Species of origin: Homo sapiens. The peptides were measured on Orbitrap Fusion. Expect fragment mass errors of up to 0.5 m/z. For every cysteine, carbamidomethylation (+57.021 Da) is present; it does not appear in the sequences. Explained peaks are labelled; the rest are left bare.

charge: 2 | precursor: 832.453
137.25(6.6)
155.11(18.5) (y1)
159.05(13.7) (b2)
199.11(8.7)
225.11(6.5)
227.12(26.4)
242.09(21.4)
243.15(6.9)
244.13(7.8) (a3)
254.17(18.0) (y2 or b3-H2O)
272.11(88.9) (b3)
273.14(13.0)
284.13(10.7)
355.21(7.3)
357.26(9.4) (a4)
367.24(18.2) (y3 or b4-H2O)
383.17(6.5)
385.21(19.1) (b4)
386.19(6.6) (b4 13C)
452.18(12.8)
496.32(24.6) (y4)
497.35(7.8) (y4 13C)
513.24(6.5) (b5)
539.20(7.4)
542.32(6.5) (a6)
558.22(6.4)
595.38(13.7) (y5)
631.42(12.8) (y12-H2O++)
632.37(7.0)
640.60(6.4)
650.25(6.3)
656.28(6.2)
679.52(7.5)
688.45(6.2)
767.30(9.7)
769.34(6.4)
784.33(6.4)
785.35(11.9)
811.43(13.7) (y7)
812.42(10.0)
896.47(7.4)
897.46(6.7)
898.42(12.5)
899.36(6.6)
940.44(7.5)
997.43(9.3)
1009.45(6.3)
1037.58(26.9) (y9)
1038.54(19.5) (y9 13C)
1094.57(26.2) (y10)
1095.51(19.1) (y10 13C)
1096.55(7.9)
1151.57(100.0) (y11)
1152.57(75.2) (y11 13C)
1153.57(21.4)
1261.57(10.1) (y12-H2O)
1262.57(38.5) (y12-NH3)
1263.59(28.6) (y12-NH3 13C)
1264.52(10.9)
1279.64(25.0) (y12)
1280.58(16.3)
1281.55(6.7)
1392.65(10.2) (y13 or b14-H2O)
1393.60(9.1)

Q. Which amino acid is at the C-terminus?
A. Lysine, i.e. K.

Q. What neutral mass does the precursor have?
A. 1662.891 Da, where the mass equals 2 times (m/z − 1.00728).

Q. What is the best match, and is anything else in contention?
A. TGILQGGPESEVELVK[Label:13C(6)15N(2)]
Confidence: firm

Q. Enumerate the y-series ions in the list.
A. y1, y4, y5, y7, y9, y10, y11 and y12.

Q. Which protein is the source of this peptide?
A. Pyruvate kinase PKLR (PKLR, P30613), residues 164 to 179.

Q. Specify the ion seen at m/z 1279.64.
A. It is y12 at m/z 1279.64: the last 12 residues (QGGPESEVELVK), charge 1+.

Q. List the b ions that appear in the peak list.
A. b2, b3, b4 and b5.